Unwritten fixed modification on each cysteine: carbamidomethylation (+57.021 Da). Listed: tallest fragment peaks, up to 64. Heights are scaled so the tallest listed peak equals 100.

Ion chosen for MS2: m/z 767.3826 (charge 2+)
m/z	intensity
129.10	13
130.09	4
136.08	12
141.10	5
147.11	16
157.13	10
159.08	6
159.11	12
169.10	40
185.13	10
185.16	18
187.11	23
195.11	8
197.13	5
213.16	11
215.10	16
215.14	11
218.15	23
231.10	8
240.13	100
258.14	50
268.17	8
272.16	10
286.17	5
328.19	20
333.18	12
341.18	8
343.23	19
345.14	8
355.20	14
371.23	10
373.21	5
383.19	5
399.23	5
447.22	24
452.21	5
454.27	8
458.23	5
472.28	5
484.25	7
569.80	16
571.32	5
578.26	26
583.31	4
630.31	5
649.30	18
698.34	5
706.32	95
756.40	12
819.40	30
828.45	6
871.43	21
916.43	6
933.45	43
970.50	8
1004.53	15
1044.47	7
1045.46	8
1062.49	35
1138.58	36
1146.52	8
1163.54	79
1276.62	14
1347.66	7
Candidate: VSALTENLGAMNDAK
Confidence: 0.99
Modified residues: none; Molecular formula: C63H108N18O24S; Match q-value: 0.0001; Protein: Axoneme-associated protein GASP-180 (GL50803_0013475, A0A644F9I4); Neutral mass: 1532.751 Da; Residues whose order the peaks leave open: V1-S2
Marked peaks:
129.10 y1-H2O
130.09 y1-NH3
147.11 y1
157.13 int. AL-CO
159.08 int. SA
159.11 a2
169.10 b2-H2O
185.13 int. AL
187.11 b2
197.13 int. LT-H2O
215.14 int. LT
218.15 y2
231.10 int. TE
240.13 b3-H2O
258.14 b3
268.17 int. ALT-H2O
272.16 int. SAL
286.17 int. ALT
333.18 y3
343.23 a4
345.14 int. TEN
371.23 b4
373.21 int. SALT
447.22 y4
454.27 b5-H2O
458.23 int. LTEN
472.28 b5
578.26 y5
583.31 b6-H2O
649.30 y6
698.34 b7-NH3
706.32 y7
819.40 y8
828.45 b8
916.43 y9-NH3
933.45 y9
1044.47 y10-H2O
1045.46 y10-NH3
1062.49 y10
1146.52 y11-NH3
1163.54 y11
1276.62 y12
1347.66 y13

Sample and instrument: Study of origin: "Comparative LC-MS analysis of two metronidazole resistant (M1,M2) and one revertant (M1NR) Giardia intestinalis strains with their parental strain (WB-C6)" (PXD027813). Organism(s): Giardia lamblia ATCC 50803. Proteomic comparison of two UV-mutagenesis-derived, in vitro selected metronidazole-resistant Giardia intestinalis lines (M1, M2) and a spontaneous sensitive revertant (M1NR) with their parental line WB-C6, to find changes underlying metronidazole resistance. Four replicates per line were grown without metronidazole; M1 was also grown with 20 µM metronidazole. The sample: material: trophozoite cells; medium: TYI-S-33; strain: WB-C6; genotype: parental, metronidazole sensitive. Protein cleavage by trypsin. The measurements used Q Exactive Plus as the mass spectrometer and HCD for fragmentation.